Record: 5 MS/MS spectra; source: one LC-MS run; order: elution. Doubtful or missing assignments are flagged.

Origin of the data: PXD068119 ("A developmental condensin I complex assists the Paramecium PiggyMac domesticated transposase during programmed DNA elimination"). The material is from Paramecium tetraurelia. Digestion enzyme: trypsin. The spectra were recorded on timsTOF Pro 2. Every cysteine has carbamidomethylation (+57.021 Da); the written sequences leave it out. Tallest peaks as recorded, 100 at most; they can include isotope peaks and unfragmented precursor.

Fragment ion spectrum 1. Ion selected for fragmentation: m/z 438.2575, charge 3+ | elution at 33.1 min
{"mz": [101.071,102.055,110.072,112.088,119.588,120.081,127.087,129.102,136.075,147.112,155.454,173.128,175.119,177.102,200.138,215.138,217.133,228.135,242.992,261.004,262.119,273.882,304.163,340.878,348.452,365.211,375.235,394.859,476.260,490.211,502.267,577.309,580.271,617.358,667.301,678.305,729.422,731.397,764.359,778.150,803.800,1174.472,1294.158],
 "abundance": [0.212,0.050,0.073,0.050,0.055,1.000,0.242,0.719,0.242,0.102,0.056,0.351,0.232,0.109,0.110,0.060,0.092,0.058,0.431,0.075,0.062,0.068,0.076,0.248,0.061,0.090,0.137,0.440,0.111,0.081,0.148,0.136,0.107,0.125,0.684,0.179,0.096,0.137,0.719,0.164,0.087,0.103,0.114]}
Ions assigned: -
Call: unknown
Neutral mass: 1311.751 Da

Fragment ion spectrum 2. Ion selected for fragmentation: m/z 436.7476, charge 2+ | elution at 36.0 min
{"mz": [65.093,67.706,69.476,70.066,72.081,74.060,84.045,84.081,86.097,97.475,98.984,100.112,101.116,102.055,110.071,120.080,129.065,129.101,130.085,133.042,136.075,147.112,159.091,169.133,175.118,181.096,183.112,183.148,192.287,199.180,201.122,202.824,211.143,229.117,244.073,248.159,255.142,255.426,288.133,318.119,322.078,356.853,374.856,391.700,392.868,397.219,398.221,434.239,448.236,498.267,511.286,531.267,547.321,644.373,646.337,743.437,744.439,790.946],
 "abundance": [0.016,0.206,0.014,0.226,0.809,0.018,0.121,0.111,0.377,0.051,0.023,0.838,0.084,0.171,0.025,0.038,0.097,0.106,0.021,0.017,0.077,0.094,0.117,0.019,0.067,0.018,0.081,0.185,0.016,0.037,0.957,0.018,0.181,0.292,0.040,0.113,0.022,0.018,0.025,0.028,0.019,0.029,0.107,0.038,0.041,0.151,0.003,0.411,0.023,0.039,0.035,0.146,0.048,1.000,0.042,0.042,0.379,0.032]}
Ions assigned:
y5	644.373
a2	201.122
imm V	72.081
y3	434.239
imm L/I	86.097
b2	229.117
imm P	70.066
internal PI-CO	183.148
internal PI	211.143
imm E	102.055
internal PIW	397.219
imm E-H2O	84.045
imm W	159.091
y2	248.159
imm K-NH3	84.081
y1-H2O	129.101
y1	147.112
y4	547.321
internal PIWT	498.267
internal WT	288.133
y1-NH3	130.085
imm T	74.060
internal PIW 13C	398.221
Call: VEPIWTK
Match probability: 75%
Neutral mass: 871.481 Da

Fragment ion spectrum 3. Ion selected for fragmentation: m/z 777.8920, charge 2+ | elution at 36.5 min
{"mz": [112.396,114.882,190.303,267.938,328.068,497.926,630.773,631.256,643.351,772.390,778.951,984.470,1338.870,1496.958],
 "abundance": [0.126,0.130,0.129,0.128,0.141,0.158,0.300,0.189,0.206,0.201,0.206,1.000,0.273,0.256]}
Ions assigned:
y9	984.470
y6	643.351
y7	772.390
Call: LITENPDEPNSGLR
Match probability: 60%
Neutral mass: 1553.769 Da

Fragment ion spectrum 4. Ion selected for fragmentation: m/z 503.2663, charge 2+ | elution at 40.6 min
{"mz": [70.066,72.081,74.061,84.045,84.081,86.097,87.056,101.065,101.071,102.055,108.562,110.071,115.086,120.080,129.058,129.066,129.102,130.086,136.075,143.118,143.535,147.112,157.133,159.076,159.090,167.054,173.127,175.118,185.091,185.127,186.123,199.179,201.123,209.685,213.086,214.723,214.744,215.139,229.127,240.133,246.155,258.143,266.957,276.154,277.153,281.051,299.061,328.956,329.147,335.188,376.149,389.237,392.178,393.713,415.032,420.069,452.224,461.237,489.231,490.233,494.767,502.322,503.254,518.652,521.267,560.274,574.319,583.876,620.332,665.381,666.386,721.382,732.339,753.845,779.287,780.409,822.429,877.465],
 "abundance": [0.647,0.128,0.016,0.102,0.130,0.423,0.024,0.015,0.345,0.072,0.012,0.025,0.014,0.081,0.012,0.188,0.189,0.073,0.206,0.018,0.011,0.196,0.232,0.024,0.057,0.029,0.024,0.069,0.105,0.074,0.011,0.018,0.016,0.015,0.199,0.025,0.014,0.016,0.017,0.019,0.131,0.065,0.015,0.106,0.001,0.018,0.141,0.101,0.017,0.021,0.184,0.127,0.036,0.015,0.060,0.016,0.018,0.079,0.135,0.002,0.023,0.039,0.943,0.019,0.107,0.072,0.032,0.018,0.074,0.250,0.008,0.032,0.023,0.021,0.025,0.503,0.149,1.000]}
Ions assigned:
y7	877.465
imm P	70.066
y6	780.409
imm L/I	86.097
a2	101.071
y5	665.381
imm Y	136.075
internal PD	213.086
y1	147.112
y1-H2O	129.102
b2	129.066
internal PDY	376.149
internal PDYL	489.231
imm K-NH3	84.081
y3	389.237
y2	276.154
internal PD-CO	185.091
imm E-H2O	84.045
y1-NH3	130.086
imm E	102.055
y2-H2O	258.143
internal DYL	392.178
y5 13C	666.386
internal PDYL 13C	490.233
internal YL	277.153
Call: GAPDYLLEK
Match probability: 90%
Modifications: none; Chemical formula: C46H72N10O15; Mass error: +0.2 ppm; Backbone bonds with an ion: 6 of 8; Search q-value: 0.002; Neutral mass: 1004.518 Da

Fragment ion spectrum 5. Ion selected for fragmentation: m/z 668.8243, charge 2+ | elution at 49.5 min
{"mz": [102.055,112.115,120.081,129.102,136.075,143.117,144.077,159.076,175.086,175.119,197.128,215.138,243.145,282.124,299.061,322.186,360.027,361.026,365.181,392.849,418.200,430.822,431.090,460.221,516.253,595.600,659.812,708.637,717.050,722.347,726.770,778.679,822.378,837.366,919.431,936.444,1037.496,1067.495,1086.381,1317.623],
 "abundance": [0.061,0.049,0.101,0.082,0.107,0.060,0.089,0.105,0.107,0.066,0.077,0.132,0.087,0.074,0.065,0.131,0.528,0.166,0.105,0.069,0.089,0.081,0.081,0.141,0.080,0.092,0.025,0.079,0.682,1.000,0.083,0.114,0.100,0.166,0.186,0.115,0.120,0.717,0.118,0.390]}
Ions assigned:
y6	722.347
y8-NH3	919.431
y7	837.366
y8-NH3++	460.221
a2	215.138
y2	322.186
y9	1037.496
y8	936.444
imm F	120.081
y1	175.119
a1	102.055
p-H2O++	659.812
Call: EIGTVDPTSDFR
Match probability: 90%
Modifications: none; Chemical formula: C57H89N15O22; Mass error: +2.5 ppm; Backbone bonds with an ion: 6 of 11; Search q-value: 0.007; Neutral mass: 1335.634 Da